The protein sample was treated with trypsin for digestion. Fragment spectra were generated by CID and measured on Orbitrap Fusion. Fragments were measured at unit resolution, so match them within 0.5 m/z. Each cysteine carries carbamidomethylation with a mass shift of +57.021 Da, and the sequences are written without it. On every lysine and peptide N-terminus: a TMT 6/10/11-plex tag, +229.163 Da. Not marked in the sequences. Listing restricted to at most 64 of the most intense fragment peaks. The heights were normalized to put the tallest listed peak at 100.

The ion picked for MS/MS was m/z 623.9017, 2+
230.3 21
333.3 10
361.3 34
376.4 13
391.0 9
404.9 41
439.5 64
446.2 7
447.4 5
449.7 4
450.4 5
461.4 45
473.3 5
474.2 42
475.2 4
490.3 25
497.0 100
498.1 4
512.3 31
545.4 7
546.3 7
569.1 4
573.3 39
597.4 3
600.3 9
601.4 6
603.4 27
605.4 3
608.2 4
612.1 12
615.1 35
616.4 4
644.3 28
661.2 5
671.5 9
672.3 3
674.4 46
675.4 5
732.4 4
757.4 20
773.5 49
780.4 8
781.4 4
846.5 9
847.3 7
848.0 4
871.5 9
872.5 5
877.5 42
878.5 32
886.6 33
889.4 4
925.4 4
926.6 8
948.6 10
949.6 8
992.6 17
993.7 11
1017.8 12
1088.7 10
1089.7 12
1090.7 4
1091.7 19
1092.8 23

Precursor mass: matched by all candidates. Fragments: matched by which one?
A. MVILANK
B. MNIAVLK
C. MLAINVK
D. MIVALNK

The answer is D. Number of matched b and y ions: 8 for A, 5 for B, 8 for C and 12 for D.

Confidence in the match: 0.99
Explained peaks:
333.3 a1
361.3 b1
376.4 y1
446.2 a2
473.3 y2-NH3
474.2 b2
475.2 b2 M+1
490.3 y2
545.4 a3
573.3 b3
603.4 y3
615.1 precursor-H2O 2+
644.3 b4
674.4 y4
675.4 y4 M+1
757.4 b5
773.5 y5
871.5 b6
872.5 b6 M+1
886.6 y6